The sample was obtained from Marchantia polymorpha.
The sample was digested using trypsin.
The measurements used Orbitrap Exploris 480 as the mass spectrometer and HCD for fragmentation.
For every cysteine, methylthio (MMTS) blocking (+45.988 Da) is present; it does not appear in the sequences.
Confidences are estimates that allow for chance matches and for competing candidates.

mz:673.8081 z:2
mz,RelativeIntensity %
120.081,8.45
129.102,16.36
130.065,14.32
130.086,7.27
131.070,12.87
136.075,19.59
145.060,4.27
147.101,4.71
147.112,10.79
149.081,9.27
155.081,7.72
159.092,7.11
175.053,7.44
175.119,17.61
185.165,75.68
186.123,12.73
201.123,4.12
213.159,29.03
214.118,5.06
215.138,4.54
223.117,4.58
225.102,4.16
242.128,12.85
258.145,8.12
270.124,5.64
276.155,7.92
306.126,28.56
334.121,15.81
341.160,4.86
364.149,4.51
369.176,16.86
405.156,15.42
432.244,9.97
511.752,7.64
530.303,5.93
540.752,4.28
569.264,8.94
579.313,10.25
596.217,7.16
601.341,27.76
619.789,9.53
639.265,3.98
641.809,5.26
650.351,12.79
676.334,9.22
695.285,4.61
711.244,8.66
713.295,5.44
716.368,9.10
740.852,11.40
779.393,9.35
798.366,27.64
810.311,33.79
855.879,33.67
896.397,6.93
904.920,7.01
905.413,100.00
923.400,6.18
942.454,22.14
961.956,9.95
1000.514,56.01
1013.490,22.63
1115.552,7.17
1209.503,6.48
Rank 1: M[Oxidation]WAYEAFGVEK (near certain, 98%)
Molecular formula: C63H87N13O18S
Calculated monoisotopic mass: 1345.6013 Da
Protein: Uncharacterized protein (AXG93_399s1250, A0A176WL04)
Residues: 56-66
Protein's organism: Marchantia polymorpha
Stretches of unproven order: M1-W2, G8-V9
Identified fragments: y1 (147.112) | y2 (276.155) | y4 (432.244) | y5 (579.313) | y6 (650.351) | y7 (779.393) | y8 (942.454) | y9 (1013.490) | b2 (334.121) | b3 (405.156) | y1-H2O (129.102) | y1-NH3 (130.086) | y2-H2O (258.145) | b2-CH4SO (270.124) | b3-CH4SO (341.160) | a2 (306.126) | parent-CH4SO++ (641.809) | internal AYE (364.149) | imm F (120.081) | imm Y (136.075) | imm W (159.092)